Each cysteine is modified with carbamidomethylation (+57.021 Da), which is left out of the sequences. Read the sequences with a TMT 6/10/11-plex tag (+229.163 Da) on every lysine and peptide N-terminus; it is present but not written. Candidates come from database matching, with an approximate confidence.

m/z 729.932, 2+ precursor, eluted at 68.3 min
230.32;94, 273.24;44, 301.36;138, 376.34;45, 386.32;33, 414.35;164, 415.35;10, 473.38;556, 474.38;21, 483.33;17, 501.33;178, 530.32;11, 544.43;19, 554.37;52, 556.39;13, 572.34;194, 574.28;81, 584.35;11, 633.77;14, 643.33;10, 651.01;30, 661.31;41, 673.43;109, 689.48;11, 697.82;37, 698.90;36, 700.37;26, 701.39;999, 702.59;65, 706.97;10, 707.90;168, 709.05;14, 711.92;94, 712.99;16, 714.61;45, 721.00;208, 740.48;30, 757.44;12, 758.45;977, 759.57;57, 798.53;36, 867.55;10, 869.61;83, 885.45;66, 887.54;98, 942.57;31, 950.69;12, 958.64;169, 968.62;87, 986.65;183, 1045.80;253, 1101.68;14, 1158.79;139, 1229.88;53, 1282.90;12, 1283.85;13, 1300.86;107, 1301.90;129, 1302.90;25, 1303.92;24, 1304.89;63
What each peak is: 376.34 is y1, 574.28 is y3, 661.31 is y4, 758.45 is y5, 887.54 is y6, 958.64 is y7, 1045.80 is y8, 1158.79 is y9, 301.36 is b1, 414.35 is b2, 501.33 is b3, 572.34 is b4, 701.39 is b5, 798.53 is b6, 885.45 is b7, 986.65 is b8, 740.48 is y5-18, 869.61 is y6-18, 554.37 is b4-18, 968.62 is b8-18, 273.24 is a1, 386.32 is a2, 673.43 is a5, 473.38 is y2 or a3, 721.00 is precursor-18(2+), 415.35 is b2 13C, 702.59 is b5 13C, 759.57 is y5 13C
Peptide: ALSAEPSTPK (almost certain)
PTMs: only the fixed ones
Chemical formula: C59[13C]8H113N13[15N]2O20
Matched intensity: 81%
Protein: Cation channel family protein (PAPYR_841, A0ABQ8UZM6)
Order not shown by the fragments: none

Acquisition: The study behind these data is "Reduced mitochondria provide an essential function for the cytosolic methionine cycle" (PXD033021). The analysed material came from Paratrimastix pyriformis. Sample conditions: material: cells; tmt channels: differential centrifugation subcellular fractions (LOPIT). The proteins were cleaved with trypsin. Instrument: Orbitrap Fusion; fragmentation: CID. Fragment m/z values are accurate only to about 0.5.